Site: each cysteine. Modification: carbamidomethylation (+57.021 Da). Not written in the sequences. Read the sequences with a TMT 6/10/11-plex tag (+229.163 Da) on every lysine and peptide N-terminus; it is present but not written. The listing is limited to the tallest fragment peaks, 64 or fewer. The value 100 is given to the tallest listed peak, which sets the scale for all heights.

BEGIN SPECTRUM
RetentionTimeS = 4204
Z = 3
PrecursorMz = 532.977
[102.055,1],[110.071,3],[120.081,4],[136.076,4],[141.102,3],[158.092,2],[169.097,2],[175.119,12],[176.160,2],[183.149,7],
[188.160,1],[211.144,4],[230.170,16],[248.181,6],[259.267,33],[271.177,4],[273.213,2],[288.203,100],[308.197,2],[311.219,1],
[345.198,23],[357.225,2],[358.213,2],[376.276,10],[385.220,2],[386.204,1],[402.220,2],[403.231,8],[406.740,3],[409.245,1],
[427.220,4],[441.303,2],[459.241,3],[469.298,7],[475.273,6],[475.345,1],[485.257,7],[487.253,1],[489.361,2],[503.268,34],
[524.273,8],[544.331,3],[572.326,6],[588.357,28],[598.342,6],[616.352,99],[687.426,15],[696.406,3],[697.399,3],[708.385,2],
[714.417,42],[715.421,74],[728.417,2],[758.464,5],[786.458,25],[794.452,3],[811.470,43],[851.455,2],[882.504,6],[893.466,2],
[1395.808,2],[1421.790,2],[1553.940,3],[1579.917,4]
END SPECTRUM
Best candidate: N[+0.9840]GTLVAPPLTN[+0.9840]LR, 99%
Molecular formula: C68[13C]4H122N17[15N]O22; Cleavages seen: 10 of 12; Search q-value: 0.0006; Precursor neutral mass: 1595.909 Da
Peak assignments:
175.119,y1
288.203,y2
403.231,y3
714.417,y6
811.470,y7
882.504,y8
345.198,b1
402.220,b2
503.268,b3
616.352,b4
715.421,b5
786.458,b6
158.092,y1-NH3
271.177,y2-NH3
385.220,y3-H2O
386.204,y3-NH3
487.253,y4-NH3
696.406,y6-H2O
485.257,b3-H2O
598.342,b4-H2O
475.273,a3
588.357,a4
687.426,a5
758.464,a6
141.102,internal-AP-CO
169.097,internal-AP
183.149,internal-PL-CO
211.144,internal-PL
308.197,internal-PPL
409.245,internal-PPLT
427.220,internal-PLTN[+0.9840]
524.273,internal-PPLTN[+0.9840]
230.170,tag ion

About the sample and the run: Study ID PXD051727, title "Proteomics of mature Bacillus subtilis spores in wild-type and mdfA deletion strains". The sample derives from Bacillus subtilis PY79. Sample details: strain: PY79; material: mature spores; extract: high pH reversed-phase peptide fraction; fraction: 3. Proteolysis was carried out with trypsin. Instrument | Orbitrap Fusion.